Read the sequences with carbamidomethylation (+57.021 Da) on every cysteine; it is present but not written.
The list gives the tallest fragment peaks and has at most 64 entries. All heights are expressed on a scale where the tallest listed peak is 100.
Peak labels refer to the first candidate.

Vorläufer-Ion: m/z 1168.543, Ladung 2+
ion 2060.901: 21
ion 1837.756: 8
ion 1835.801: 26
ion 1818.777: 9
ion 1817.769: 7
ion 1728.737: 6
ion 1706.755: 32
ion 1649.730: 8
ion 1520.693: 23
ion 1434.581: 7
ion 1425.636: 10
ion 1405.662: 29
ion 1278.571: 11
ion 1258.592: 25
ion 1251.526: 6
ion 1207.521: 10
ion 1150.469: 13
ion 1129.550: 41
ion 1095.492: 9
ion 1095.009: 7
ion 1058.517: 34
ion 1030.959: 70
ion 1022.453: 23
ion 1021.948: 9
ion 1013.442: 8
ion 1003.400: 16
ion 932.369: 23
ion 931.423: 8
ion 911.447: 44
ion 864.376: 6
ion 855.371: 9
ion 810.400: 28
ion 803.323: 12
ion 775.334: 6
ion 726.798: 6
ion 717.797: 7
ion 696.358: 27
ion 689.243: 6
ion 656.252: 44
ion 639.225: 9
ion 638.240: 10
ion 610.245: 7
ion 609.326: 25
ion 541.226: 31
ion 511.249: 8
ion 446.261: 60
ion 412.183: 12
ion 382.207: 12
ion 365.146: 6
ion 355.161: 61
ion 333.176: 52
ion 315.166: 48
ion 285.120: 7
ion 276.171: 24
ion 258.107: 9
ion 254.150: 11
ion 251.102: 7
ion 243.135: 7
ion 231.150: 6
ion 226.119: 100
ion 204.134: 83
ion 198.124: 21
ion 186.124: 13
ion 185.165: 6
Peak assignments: 204.134 (y2 +GK) | 333.176 (y3 +E) | 446.261 (y4 +L) | 609.326 (y5 +Y) | 696.358 (y6 +S) | 810.400 (y7 +N) | 911.447 (y8 +T) | 1058.517 (y9 +F) | 1129.550 (y10 +A) | 1258.592 (y11 +E) | 1405.662 (y12 +F) | 1520.693 (y13 +D) | 1649.730 (y14 +E) | 1706.755 (y15 +G) | 1835.801 (y16 +E) | 2060.901 (y18 +PQ) | 1030.959 (y18²⁺) | 1095.009 (y19²⁺ +K) | 276.171 (b2 +FK) | 931.423 (b8) | 1207.521 (b10 +FE) | 1278.571 (b11 +A) | 1425.636 (b12 +F) | 864.376 (b15²⁺ +TNS) | 1095.492 (b19²⁺) | 186.124 (y2-H2O) | 315.166 (y3-H2O) | 1817.769 (y16-H2O) | 1818.777 (y16-NH3) | 1021.948 (y18-H2O²⁺) | 1022.453 (y18-NH3²⁺) | 855.371 (b15-H2O²⁺) | 198.124 (int. PQ-CO) | 226.119 (int. PQ) | 243.135 (int. LE) | 251.102 (int. SY) | 258.107 (int. QE) | 355.161 (int. PQE) | 365.146 (int. NSY) | 412.183 (int. PQEG) | 541.226 (int. PQEGE) | 656.252 (int. PQEGED)
Likeliest peptide: FKPQEGEDFEAFTNSYLEGK
Confidence: 0.99
Modifications: none
Intensity explained: 85%
Bond coverage: 18 of 19
Organism: Caenorhabditis elegans
Measured neutral mass: 2335.071 Da

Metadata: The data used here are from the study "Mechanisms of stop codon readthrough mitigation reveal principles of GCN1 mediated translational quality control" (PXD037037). Species listed for the study: Caenorhabditis elegans and Homo sapiens. Protein cleavage by trypsin. Fragment spectra were generated by HCD and measured on Q Exactive HF.